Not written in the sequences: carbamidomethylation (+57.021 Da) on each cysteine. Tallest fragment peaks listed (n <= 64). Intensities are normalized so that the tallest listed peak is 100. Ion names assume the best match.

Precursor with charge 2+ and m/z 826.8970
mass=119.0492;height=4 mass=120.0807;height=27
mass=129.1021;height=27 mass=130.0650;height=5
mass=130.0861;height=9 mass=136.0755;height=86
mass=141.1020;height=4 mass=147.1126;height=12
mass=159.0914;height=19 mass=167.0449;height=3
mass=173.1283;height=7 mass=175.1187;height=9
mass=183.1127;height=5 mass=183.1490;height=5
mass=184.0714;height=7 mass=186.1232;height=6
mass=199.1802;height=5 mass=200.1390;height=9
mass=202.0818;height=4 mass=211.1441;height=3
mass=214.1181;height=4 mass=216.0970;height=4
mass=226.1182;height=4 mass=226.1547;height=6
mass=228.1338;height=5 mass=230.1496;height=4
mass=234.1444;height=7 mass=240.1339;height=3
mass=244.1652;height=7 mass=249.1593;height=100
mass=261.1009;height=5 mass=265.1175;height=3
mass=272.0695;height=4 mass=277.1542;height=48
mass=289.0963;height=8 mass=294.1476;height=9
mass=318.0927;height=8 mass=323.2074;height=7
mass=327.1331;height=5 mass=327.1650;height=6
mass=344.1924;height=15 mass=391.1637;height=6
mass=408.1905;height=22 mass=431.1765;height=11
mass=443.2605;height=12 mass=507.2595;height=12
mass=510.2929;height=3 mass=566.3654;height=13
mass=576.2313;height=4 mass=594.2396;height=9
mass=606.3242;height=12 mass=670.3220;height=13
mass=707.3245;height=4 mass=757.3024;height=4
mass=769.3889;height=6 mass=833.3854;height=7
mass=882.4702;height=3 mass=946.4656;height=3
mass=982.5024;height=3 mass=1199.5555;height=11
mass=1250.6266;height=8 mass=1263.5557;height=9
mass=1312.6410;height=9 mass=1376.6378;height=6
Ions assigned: y(1) 147.1126, y(2) 294.1476, y(3) 408.1905, y(4) 507.2595, y(5) 670.3220, y(6) 833.3854, y(7) 946.4656, y(10) 1263.5557, y(11) 1376.6378, b(2) 277.1542, b(6) 707.3245, y(1)-18 129.1021, y(1)-17 130.0861, y(2)-64 230.1496, y(3)-64 344.1924, y(3)-17 391.1637, y(4)-64 443.2605, y(5)-64 606.3242, y(6)-64 769.3889, y(7)-64 882.4702, y(10)-64 1199.5555, y(11)-64 1312.6410, a(2) 249.1593, internal VN-28 186.1232, internal VN 214.1181, internal SDD 318.0927, internal YY 327.1331, internal ISDD 431.1765, Imm-Y 136.0755
Top candidate: YIISDDLYYVNM(ox)K
Confidence: high
Mods: oxidation on M12; Chemical formula: C76H113N15O24S; Error: -0.6 ppm; Bonds covered: 9 of 12; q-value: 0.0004; From protein: High molecular weight rhoptry protein 2 (RhopH2, C0H571); Position in protein: 296-308; Observed mass: 1651.779 Da; Stretches of unproven order: Y1-I2, S4-D6

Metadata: Sample origin: Plasmodium falciparum 3D7. The study asks whether Plasmodium falciparum has a Mediator complex. It identifies interaction partners of the conserved Mediator subunit PfMed31 by co-immunoprecipitation of HA-tagged PfMed31 from parasites, followed by mass spectrometry. Only one pull-down run is deposited. Recorded for this sample: strain: 3D7; genotype: PfMed31 HA-tagged; treatment: bait: PfMed31-HA. The proteins underwent trypsin digestion. Measurements were performed with Q Exactive as the instrument.